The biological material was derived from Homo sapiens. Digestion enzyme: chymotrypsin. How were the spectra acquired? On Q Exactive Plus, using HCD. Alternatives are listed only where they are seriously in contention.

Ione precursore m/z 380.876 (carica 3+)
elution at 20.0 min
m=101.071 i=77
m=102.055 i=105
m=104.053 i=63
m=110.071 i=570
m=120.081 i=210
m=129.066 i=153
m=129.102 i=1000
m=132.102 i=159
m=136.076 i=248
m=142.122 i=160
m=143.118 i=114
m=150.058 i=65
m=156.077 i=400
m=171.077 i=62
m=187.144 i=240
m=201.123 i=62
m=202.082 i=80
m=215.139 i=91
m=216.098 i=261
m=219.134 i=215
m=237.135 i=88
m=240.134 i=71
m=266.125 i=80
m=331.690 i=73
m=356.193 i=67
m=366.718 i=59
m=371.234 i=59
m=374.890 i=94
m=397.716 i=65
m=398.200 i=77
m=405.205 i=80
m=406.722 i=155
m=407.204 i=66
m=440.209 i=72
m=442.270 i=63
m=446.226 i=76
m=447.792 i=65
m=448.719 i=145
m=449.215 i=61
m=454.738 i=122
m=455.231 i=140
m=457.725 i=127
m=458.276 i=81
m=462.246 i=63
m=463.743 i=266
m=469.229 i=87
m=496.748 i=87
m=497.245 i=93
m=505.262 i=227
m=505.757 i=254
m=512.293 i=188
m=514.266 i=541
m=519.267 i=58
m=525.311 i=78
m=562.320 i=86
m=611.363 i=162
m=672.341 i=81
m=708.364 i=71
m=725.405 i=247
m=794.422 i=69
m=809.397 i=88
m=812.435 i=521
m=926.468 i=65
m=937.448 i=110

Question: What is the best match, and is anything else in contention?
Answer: ITNSNVRHSL
Confidence: confident, 99%
Not ruled out: -

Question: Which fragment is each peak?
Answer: 110.071 -> imm(H); 514.266 -> y9^2+; 812.435 -> y7; 463.743 -> y8^2+; 216.098 -> int TN; 505.757 -> y9-NH3^2+; 725.405 -> y6; 187.144 -> a2; 505.262 -> b9^2+; 219.134 -> y2; 512.293 -> y4; 611.363 -> y5; 132.102 -> y1; 406.722 -> y7^2+; 455.231 -> y8-NH3^2+; 454.738 -> y8-H2O^2+; 497.245 -> b9-NH3^2+ iso1; 215.139 -> b2; 496.748 -> b9-NH3^2+; 202.082 -> int NS; 398.200 -> b4-H2O; 794.422 -> y7-H2O; 356.193 -> y3; 397.716 -> y7-H2O^2+; 201.123 -> y2-H2O

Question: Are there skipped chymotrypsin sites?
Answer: Zero.

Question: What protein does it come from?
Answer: Galactokinase (GALK1, P51570), residues 222 to 231.